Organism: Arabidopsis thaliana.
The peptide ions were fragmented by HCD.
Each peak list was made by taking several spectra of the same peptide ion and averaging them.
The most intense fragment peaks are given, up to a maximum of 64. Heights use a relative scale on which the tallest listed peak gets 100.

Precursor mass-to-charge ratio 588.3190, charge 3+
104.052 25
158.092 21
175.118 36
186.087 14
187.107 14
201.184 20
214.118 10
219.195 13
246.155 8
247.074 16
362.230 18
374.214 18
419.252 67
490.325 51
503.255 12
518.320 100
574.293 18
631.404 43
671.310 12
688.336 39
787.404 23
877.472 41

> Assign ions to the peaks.
175.12 -> y1 +R, 246.16 -> y2 +A, 374.21 -> y3 +Q, 503.26 -> y4 +E, 574.29 -> y5 +A, 688.34 -> y6 +N, 787.40 -> y7 +V, 362.23 -> b1 +(itraq8)-G, 419.25 -> b2 +G, 518.32 -> b3 +V, 631.40 -> b4 +I, 877.47 -> b6 +MD, 158.09 -> y1-NH3, 671.31 -> y6-NH3, 490.33 -> a3, 186.09 -> int NA, 214.12 -> int VN, 247.07 -> int MD, 104.05 -> immonium M

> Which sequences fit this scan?
(itraq8)-GGVIMDVVNAEQAR
Confidence: high, 99%
Alternatives: n/a